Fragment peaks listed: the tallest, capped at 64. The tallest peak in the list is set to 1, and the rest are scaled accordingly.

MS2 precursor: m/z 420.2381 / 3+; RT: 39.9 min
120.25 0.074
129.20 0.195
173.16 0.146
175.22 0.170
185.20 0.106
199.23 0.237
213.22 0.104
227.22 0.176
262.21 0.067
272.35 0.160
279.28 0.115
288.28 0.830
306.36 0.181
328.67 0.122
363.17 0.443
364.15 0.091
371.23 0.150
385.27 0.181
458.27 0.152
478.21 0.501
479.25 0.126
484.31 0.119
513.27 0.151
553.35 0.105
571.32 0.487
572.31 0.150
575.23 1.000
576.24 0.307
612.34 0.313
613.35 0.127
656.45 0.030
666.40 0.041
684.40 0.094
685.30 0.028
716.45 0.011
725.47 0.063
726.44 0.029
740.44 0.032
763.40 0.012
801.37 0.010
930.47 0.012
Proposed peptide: SLKELLPDTSR
Conf.: 0.99
Molecular formula: C54H95N15O19
Theoretical neutral mass: 1257.6929 Da
Mass error: -0.3 ppm
Bonds covered: 8 of 10
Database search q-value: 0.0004
Protein match: Nuclear cap-binding protein subunit 3 (Ncbp3, Q8BZR9)
Organism: Mus musculus
Neutral mass: 1257.692 Da
Fragment assignments:
* 173.16 = a2
* 175.22 = y1
* 262.21 = y2
* 279.28 = y5-H2O 2+
* 288.28 = y5 2+
* 363.17 = y3
* 364.15 = y3 isotope
* 458.27 = b4
* 478.21 = y4
* 479.25 = y4 isotope
* 553.35 = b5-H2O
* 571.32 = b5
* 572.31 = b5 isotope
* 575.23 = y5
* 576.24 = y5 isotope
* 656.45 = a6
* 666.40 = b6-H2O
* 684.40 = b6
* 685.30 = b6 isotope
* 801.37 = y7
* 930.47 = y8

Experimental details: Source species: Mus musculus. Experimental condition: strain: Swiss; material: brain synaptic membrane fraction; time: postnatal day 15. The sample was digested using trypsin. How were the spectra acquired? On Orbitrap Fusion, using HCD. Expect fragment mass errors of up to 0.5 m/z.